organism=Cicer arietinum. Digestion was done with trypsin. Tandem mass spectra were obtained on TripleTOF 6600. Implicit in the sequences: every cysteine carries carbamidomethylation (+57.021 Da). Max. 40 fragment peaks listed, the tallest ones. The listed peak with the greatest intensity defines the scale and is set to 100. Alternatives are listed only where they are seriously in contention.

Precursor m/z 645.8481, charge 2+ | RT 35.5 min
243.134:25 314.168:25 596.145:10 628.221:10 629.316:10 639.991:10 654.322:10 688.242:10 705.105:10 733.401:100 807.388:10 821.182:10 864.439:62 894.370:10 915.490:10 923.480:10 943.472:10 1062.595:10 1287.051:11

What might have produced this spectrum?
LEALMPLFNSR [secure, 99%]

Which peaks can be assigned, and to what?
b_2 (243.134) | b_3 (314.168) | y_6 (733.401) | y_7 (864.439) | b_8 (915.490)

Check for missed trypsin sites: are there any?
None present.